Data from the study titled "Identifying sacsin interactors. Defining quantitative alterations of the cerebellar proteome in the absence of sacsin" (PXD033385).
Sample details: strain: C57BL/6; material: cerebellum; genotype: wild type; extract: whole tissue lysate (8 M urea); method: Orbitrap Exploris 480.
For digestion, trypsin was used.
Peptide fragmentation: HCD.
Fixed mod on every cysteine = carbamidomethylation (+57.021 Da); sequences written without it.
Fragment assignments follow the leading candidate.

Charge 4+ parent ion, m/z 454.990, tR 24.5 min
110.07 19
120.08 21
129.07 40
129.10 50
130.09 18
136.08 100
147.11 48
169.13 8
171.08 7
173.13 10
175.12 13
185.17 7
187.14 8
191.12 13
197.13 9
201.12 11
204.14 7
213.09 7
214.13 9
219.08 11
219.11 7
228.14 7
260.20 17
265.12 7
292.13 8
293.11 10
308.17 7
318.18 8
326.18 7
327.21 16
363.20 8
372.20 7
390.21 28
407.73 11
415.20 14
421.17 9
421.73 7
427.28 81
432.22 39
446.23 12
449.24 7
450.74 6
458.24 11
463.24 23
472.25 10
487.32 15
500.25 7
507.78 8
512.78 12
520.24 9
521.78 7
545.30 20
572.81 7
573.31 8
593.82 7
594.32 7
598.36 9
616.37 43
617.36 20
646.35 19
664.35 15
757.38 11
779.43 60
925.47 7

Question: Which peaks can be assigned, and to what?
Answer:
- 147.11: y1 +K
- 204.14: y2 +G
- 318.18: y3 +N
- 432.22: y4 +N
- 545.30: y5 +I
- 646.35: y6 +T
- 421.73: b7++
- 472.25: b8++ +T
- 521.78: b9++ +V
- 129.10: y1-H2O
- 130.09: y1-NH3
- 415.20: y4-NH3
- 757.38: y7-H2O
- 925.47: b8-H2O
- 463.24: b8-H2O++
- 512.78: b9-H2O++
- 450.74: precursor-NH3++++

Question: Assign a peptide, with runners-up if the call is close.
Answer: ERKDEIATVETINNGK 0.99

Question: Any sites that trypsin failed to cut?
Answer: Yes, 2: after R2 and K3.

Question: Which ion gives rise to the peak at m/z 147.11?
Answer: Peak m/z 147.11 -> y1: the last residue (K), charge 1+.